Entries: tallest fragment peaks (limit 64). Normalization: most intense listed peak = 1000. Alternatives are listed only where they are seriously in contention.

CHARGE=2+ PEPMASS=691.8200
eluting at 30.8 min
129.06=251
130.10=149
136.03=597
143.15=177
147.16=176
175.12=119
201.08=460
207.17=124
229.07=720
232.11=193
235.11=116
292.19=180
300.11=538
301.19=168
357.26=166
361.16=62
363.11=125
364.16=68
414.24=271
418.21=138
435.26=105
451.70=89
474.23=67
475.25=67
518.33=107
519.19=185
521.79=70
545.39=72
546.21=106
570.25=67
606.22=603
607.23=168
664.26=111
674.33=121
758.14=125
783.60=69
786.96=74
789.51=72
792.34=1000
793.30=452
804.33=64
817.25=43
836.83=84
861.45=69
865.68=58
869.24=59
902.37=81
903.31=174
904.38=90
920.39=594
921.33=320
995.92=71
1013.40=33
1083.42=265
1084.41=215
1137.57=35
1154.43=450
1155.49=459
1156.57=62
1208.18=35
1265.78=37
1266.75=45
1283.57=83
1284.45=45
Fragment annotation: 136.03: imm. Y, 175.12: y1+, 201.08: a2+, 229.07: b2+, 232.11: y2+, 300.11: b3+, 361.16: y3+, 418.21: y4+, 435.26: a4+, 451.70: y8-H2O++, 519.19: y5+, 606.22: y6+, 607.23: y6+ isotope, 792.34: y7+, 793.30: y7+ isotope, 902.37: y8-H2O+, 903.31: y8-NH3+, 904.38: y8-NH3+ isotope, 920.39: y8+, 921.33: y8+ isotope, 1083.42: y9+, 1084.41: y9+ isotope, 1137.57: y10-NH3+, 1154.43: y10+, 1283.57: y11+, 1284.45: y11+ isotope
Best candidate: VEAYQWSTGEGR
Posterior probability: 0.99
Elemental formula: C60H87N17O21 | Calculated mass: 1381.6262 Da | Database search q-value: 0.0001 | Precursor neutral mass: 1381.625 Da | Order not fixed by the main ion series: none

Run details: The sample was taken from Xenopus laevis. Experimental condition: material: egg extract; extract: biotinylated H3.3 N-terminal tail peptide pull-down, streptavidin beads. The protease here was trypsin. Instrument = Orbitrap Fusion; fragmentation = HCD. MS2 resolution: low (0.5 m/z tolerance).